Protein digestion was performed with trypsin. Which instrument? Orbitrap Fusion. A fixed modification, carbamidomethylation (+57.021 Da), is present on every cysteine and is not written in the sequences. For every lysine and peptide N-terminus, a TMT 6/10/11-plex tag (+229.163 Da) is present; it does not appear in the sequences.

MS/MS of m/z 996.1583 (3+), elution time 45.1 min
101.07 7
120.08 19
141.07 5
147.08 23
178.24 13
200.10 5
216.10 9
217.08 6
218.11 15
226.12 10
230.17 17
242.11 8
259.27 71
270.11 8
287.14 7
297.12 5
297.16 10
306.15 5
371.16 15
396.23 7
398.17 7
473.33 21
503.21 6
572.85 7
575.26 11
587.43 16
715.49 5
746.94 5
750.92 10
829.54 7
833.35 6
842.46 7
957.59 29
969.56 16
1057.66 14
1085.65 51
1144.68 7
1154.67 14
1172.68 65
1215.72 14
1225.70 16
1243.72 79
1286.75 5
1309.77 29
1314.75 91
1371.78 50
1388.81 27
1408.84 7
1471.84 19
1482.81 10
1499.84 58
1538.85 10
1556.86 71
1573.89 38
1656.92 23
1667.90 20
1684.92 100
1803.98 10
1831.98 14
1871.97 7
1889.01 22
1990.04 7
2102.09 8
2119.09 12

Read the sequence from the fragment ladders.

The precursor sits at m/z 996.1583 with charge 3+, so the neutral mass is 2985.453 Da.

b series, read from the N-terminus, beginning at a proton (1.007):
b1 587.43: +586.42 = K(+229.16) with the terminal +229.16
b2 715.49: +128.06 = Q
b3 829.54: +114.05 = N
b4 957.59: +128.05 = Q
b5 1085.65: +128.06 = Q
b6 1172.68: +87.03 = S
b7 1243.72: +71.04 = A
b8 1314.75: +71.03 = A
b9 1371.78: +57.03 = G
b10 1499.84: +128.06 = Q
b11 1556.86: +57.02 = G
b12 1684.92: +128.06 = Q
b13 1831.98: +147.06 = F
b14 1889.01: +57.03 = G
b15 1990.04: +101.03 = T
b16 2119.09: +129.05 = E
Remaining mass between the last b ion and MH+ - H2O: 849.36 = an unassigned stretch

The steps fix KQNQQSAAGQGQFGTE(849.36 Da), where a mass stands for residues that they leave open.

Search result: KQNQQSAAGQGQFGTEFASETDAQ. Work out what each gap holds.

- FASETDAQ: calculated 849.350, observed 849.36
Calculated mass 2985.447 Da; observed 2985.453 Da.

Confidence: 99%
Explained peaks: y1 = 147.08; y2 = 218.11; b1 = 587.43; b2 = 715.49; b3 = 829.54; b4 = 957.59; b5 = 1085.65; b6 = 1172.68; b7 = 1243.72; b8 = 1314.75; b9 = 1371.78; b10 = 1499.84; b11 = 1556.86; b12 = 1684.92; b13 = 1831.98; b14 = 1889.01; b15 = 1990.04; b16 = 2119.09; y2-H2O = 200.10; b6-H2O = 1154.67; b7-H2O = 1225.70; b10-NH3 = 1482.81; b11-H2O = 1538.85; b12-NH3 = 1667.90; b14-NH3 = 1871.97; b16-NH3 = 2102.09; a5 = 1057.66; a6 = 1144.68; a7 = 1215.72; a8 = 1286.75; a10 = 1471.84; a12 = 1656.92; a13 = 1803.98; int(QS) = 216.10; int(SE) = 217.08; int(QSA) = 287.14; int(FGT) = 306.15; imm(Q) = 101.07; imm(F) = 120.08; tag ion = 230.17